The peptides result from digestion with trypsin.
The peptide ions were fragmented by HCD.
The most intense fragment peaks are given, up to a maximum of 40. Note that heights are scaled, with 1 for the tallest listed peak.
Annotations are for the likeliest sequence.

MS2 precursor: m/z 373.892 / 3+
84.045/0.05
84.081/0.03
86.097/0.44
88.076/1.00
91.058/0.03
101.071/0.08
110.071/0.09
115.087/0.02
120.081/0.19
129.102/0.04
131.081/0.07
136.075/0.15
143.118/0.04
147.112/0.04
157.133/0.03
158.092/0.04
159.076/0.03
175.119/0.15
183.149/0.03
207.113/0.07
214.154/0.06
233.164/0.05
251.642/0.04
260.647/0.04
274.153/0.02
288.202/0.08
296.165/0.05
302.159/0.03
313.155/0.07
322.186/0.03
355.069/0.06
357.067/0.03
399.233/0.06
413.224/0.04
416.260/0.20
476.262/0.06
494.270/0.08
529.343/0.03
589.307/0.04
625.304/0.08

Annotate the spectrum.
84.045	imm. Q-NH3
86.097	imm. L/I
101.071	imm. Q
110.071	imm. H
157.133	a2
158.092	y1-NH3
175.119	y1
288.202	y2
296.165	b6++
322.186	b3
399.233	y3-NH3
416.260	y3
476.262	b5-H2O
494.270	b5
529.343	y4

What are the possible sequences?
1. ALHTAPIQLR (secure)

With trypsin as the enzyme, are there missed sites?
There are none.